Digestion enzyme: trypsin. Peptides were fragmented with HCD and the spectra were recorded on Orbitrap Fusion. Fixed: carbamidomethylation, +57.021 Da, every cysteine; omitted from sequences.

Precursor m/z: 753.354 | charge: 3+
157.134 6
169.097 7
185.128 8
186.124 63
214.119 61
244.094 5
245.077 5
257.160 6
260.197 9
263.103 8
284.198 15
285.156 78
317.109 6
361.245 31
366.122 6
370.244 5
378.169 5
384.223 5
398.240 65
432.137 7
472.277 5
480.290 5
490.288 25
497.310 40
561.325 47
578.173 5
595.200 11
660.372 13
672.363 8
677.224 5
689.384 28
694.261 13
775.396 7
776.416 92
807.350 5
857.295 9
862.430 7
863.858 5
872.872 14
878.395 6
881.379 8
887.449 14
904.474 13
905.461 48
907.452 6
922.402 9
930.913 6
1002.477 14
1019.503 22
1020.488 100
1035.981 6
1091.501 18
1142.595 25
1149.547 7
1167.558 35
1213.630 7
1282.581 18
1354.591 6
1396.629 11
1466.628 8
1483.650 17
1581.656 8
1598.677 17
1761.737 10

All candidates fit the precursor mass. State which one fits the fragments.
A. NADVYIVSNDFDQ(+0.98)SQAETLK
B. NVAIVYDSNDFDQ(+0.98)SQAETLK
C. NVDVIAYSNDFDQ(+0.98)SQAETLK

Candidate B: NVAIVYDSNDFDQ(+0.98)SQAETLK.

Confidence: 0.90
Annotation: [(260.197, "y2"), (361.245, "y3"), (490.288, "y4"), (561.325, "y5"), (689.384, "y6"), (776.416, "y7"), (905.461, "y8"), (1020.488, "y9"), (1167.558, "y10"), (1282.581, "y11"), (1396.629, "y12"), (1483.650, "y13"), (1598.677, "y14"), (1761.737, "y15"), (881.379, "y15 2+"), (930.913, "y16 2+"), (214.119, "b2"), (285.156, "b3"), (398.240, "b4"), (497.310, "b5"), (660.372, "b6"), (775.396, "b7"), (862.430, "b8"), (1091.501, "b10"), (472.277, "y4-H2O"), (672.363, "y6-NH3"), (887.449, "y8-H2O"), (1002.477, "y9-H2O"), (1149.547, "y10-H2O"), (1466.628, "y13-NH3"), (1581.656, "y14-NH3"), (872.872, "y15-NH3 2+"), (922.402, "y16-NH3 2+"), (186.124, "a2"), (257.160, "a3"), (370.244, "a4"), (157.134, "int AI-CO"), (185.128, "int AI"), (245.077, "int DQ(+0.98)"), (263.103, "int DF"), (284.198, "int VAI"), (317.109, "int DSN"), (378.169, "int VYD"), (432.137, "int DSND")]